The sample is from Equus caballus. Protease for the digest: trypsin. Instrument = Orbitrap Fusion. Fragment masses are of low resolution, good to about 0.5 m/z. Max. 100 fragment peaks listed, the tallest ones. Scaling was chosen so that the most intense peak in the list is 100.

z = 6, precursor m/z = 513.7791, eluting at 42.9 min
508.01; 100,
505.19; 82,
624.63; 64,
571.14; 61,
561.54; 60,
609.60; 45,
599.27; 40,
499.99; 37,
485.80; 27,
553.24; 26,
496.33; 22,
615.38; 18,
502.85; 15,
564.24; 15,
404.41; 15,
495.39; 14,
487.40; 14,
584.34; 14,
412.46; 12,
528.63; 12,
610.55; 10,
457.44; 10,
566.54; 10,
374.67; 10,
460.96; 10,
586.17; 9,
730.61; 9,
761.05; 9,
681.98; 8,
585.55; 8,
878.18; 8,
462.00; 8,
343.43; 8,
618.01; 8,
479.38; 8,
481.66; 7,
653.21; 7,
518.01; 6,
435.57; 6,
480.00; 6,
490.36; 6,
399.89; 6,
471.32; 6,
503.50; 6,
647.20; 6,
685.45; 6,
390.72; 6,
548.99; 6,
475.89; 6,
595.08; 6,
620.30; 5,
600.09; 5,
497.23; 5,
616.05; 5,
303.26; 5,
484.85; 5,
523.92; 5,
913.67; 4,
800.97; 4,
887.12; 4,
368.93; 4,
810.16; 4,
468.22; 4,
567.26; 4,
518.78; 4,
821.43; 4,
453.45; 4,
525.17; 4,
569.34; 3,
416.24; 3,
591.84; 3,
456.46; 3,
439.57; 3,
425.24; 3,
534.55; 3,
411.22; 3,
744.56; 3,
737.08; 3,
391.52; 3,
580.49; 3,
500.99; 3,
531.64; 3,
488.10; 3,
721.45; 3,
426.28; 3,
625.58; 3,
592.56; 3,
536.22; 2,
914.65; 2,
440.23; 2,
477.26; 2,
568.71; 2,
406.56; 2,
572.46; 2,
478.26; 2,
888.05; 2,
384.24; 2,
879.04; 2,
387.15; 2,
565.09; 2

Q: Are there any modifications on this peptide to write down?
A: Negative.

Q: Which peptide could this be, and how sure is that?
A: KVGDALTLAVGHLDDLPGALSNLSDLHAHK
Estimated probability: 0.99

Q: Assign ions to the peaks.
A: {"b7(2+)": 343.43, "y7(2+)": 404.41, "y8(2+)": 460.96, "b5": 471.32, "b15(3+)": 502.85, "y10(2+)": 561.54, "b6": 584.34, "b7": 685.45, "y14(2+)": 730.61, "y22(3+)": 761.05, "b18-18(2+)": 878.18}

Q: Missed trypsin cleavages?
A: Missed cleavages: 1; C-terminal to K1.

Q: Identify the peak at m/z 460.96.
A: m/z 460.96: y8(2+), the last 8 residues (LSDLHAHK), charge 2+.